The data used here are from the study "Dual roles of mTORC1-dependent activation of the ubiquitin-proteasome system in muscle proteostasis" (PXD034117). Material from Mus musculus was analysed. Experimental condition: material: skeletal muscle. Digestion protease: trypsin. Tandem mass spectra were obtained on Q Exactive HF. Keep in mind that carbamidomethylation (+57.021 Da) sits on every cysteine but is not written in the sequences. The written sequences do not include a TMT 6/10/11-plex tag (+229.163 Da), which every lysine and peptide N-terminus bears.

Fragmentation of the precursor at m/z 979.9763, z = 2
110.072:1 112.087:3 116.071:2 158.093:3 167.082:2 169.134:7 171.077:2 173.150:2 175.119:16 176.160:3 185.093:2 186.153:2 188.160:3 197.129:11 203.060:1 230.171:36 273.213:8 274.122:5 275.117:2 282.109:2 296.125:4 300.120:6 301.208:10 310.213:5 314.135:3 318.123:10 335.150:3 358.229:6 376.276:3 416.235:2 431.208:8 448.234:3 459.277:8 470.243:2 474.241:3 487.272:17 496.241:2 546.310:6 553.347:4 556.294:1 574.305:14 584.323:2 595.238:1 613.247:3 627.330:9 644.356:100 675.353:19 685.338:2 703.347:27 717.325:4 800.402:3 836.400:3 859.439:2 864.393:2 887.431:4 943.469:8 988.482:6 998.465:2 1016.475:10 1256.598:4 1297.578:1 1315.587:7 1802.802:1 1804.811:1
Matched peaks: 112.087 R-NH3 immonium | 158.093 y1-NH3 | 167.082 int PS-H2O | 169.134 int PV-CO | 175.119 y1 | 185.093 int PS | 197.129 int PV | 230.171 tag ion | 273.213 a1 | 274.122 int LC | 282.109 int PSD-H2O | 296.125 int SEP-H2O | 300.120 int PSD | 301.208 b1 | 310.213 int PVL | 314.135 int SEP | 318.123 y2-NH3 | 335.150 y2 | 358.229 b2 | 431.208 y3-NH3 | 448.234 y3 | 459.277 a3 | 470.243 int PVLC | 487.272 b3 | 496.241 int PSDPV | 546.310 a4 | 556.294 b4-H2O | 574.305 b4 | 613.247 int PSEPSD | 627.330 y5-NH3 | 644.356 y5 | 675.353 a5 | 685.338 b5-H2O | 703.347 b5 | 800.402 b6 | 859.439 a7 | 887.431 b7 | 943.469 y8 | 988.482 a8 | 998.465 b8-H2O | 1016.475 b8 | 1256.598 y11 | 1297.578 b11-H2O | 1315.587 b11
Ranked matches: {"AGESEPSEPSDPVLCR": 0.99}
Mods: only the fixed ones
Precursor mass error: +6.4 ppm
Explained intensity: 90%
Bonds covered: 12 of 15
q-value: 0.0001
Source protein: Titin (Ttn, A2ASS6)
Position in protein: 15852-15867
Measured neutral mass: 1957.938 Da